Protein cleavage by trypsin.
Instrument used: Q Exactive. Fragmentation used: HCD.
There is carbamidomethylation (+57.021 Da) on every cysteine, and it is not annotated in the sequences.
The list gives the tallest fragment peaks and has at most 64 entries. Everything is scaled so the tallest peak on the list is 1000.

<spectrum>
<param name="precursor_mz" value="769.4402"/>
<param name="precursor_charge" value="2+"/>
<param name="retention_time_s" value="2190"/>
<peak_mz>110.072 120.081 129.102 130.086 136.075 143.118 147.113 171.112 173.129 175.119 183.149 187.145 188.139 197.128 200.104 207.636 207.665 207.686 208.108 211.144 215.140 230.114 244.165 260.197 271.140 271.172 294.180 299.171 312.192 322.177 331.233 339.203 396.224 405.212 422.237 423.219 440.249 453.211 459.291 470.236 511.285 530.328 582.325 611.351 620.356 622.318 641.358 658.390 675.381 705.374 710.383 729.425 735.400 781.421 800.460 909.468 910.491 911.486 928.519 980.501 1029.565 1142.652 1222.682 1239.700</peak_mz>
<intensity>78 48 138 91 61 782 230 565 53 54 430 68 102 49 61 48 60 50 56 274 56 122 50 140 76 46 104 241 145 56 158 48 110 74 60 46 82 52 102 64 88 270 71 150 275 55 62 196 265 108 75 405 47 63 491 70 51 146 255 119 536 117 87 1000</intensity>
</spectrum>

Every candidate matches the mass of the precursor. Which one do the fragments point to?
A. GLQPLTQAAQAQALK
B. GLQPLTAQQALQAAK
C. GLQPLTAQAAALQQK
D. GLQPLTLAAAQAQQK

Result: A, GLQPLTQAAQAQALK.

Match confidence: 99%
Annotated peaks: y1-H2O = 129.102, y1-NH3 = 130.086, a2 = 143.118, y1 = 147.113, b2 = 171.112, internal PL-CO = 183.149, internal LT-CO = 187.145, internal LT-H2O = 197.128, internal QA = 200.104, internal PL = 211.144, internal LT = 215.140, internal TQ = 230.114, y2 = 260.197, internal QAA = 271.140, internal PLT-H2O = 294.180, b3 = 299.171, internal PLT = 312.192, y3 = 331.233, internal LQP = 339.203, b4 = 396.224, internal QPLT = 440.249, y4 = 459.291, internal PLTQA = 511.285, y5 = 530.328, internal PLTQAA = 582.325, y12-H2O^2+ = 611.351, y12^2+ = 620.356, y6-NH3 = 641.358, y6 = 658.390, y13-H2O^2+ = 675.381, y7 = 729.425, y8 = 800.460, y9-NH3 = 911.486, y9 = 928.519, y10 = 1029.565, y11 = 1142.652, y12-NH3 = 1222.682, y12 = 1239.700